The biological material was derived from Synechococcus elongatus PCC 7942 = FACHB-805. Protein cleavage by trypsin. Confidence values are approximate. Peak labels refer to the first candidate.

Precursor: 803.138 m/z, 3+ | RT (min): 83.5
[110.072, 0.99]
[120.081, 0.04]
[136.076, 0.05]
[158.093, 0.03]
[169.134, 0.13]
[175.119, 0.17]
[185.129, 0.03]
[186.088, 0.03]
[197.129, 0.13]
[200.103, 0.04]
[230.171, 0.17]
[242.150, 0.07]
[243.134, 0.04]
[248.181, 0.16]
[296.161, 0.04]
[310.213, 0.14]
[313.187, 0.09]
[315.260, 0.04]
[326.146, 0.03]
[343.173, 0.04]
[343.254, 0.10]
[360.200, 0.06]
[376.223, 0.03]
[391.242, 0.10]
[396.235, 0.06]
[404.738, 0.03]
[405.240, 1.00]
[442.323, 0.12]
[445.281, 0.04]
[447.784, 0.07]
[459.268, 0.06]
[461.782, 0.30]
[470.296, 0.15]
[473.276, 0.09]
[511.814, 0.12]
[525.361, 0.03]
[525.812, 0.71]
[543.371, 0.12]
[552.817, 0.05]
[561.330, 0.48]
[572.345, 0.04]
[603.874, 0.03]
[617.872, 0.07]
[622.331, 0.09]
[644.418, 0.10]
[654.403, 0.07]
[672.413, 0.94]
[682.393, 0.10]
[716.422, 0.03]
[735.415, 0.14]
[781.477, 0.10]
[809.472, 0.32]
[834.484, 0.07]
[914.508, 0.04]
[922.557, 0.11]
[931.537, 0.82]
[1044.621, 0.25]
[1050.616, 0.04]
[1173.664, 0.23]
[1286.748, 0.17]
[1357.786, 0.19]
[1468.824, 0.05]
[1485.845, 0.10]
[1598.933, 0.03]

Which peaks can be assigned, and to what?
| m/z | ion |
|---|---|
| 110.072 | imm(H) |
| 136.076 | imm(Y) |
| 158.093 | y1-NH3 |
| 169.134 | internal-PV-CO |
| 175.119 | y1 |
| 185.129 | internal-AL |
| 186.088 | internal-GQ |
| 197.129 | internal-PV |
| 200.103 | internal-QA |
| 230.171 | cleaved tag |
| 242.150 | internal-LQ |
| 243.134 | internal-LE |
| 310.213 | internal-LPV |
| 313.187 | internal-LQA |
| 315.260 | a1 |
| 343.173 | y3-NH3 |
| 343.254 | b1 |
| 360.200 | y3 |
| 376.223 | internal-VLY |
| 396.235 | b5-H2O^2 |
| 405.240 | b5^2 |
| 442.323 | b2 |
| 459.268 | y4 |
| 461.782 | b6^2 |
| 473.276 | internal-PVLY |
| 525.361 | b3-H2O |
| 525.812 | b7^2 |
| 543.371 | b3 |
| 552.817 | b8-NH3^2 |
| 561.330 | b8^2 |
| 572.345 | internal-PVLYV |
| 617.872 | b9^2 |
| 622.331 | y5 |
| 644.418 | a4 |
| 654.403 | b4-H2O |
| 672.413 | b4 |
| 682.393 | b10^2 |
| 735.415 | y6 |
| 781.477 | a5 |
| 809.472 | b5 |
| 834.484 | y7 |
| 914.508 | y8-NH3 |
| 922.557 | b6 |
| 931.537 | y8 |
| 1044.621 | y9 |
| 1050.616 | b7 |
| 1173.664 | y10 |
| 1286.748 | y11 |
| 1357.786 | y12 |
| 1468.824 | y13-NH3 |
| 1485.845 | y13 |
| 1598.933 | y14 |

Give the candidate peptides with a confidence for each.
  [+229.1629]-LVTEHLQALELPVLYVGQR (prob. 99%)

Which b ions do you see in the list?
b1, b2, b3, b4, b5, b6, b7, b8, b9 and b10.

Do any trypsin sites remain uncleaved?
The peptide contains none.